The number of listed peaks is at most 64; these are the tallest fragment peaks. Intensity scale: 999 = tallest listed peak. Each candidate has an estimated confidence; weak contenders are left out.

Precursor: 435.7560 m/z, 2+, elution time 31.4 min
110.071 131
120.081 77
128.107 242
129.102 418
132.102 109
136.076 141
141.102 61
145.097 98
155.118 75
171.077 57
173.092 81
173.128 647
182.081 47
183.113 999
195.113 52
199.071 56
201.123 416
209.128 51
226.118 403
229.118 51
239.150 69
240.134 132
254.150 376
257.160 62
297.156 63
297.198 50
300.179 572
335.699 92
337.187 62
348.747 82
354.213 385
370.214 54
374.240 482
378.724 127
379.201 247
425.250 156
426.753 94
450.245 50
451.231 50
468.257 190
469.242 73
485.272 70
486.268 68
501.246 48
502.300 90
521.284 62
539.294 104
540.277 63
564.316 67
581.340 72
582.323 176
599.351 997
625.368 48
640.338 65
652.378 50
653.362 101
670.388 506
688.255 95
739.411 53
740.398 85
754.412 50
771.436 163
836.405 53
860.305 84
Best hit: VTAPQKNL (0.99)
Mods: none
Mass error: +0.4 ppm
Matched intensity: 69%
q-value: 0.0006
Measured neutral mass: 869.497 Da
Assignments:
110.071 131 n/a
120.081 77 n/a
128.107 242 n/a
129.102 418 n/a
132.102 109 y1
136.076 141 n/a
141.102 61 n/a
145.097 98 TA-CO internal
155.118 75 n/a
171.077 57 n/a
173.092 81 TA internal
173.128 647 a2
182.081 47 n/a
183.113 999 b2-H2O
195.113 52 n/a
199.071 56 n/a
201.123 416 b2
209.128 51 n/a
226.118 403 PQ internal
229.118 51 y2-NH3
239.150 69 n/a
240.134 132 n/a
254.150 376 b3-H2O
257.160 62 QK internal
297.156 63 APQ internal
297.198 50 n/a
300.179 572 y5^2
335.699 92 y6^2
337.187 62 n/a
348.747 82 n/a
354.213 385 PQK internal
370.214 54 n/a
374.240 482 y3
378.724 127 n/a
379.201 247 n/a
425.250 156 APQK internal
426.753 94 prec-H2O^2
450.245 50 n/a
451.231 50 n/a
468.257 190 PQKN internal
469.242 73 n/a
485.272 70 y4-NH3
486.268 68 n/a
501.246 48 n/a
502.300 90 y4
521.284 62 n/a
539.294 104 n/a
540.277 63 n/a
564.316 67 n/a
581.340 72 n/a
582.323 176 y5-NH3
599.351 997 y5
625.368 48 b6
640.338 65 n/a
652.378 50 n/a
653.362 101 y6-NH3
670.388 506 y6
688.255 95 n/a
739.411 53 b7
740.398 85 n/a
754.412 50 y7-NH3
771.436 163 y7
836.405 53 n/a
860.305 84 n/a

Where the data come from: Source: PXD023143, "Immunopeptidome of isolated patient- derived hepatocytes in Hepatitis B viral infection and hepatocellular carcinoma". The sample was taken from Homo sapiens. Conditions of this sample: extract: HLA-I bound peptides (immunoprecipitation). These are peptides measured without any protease digest. The instrument was Orbitrap Fusion Lumos, and the fragmentation method was HCD.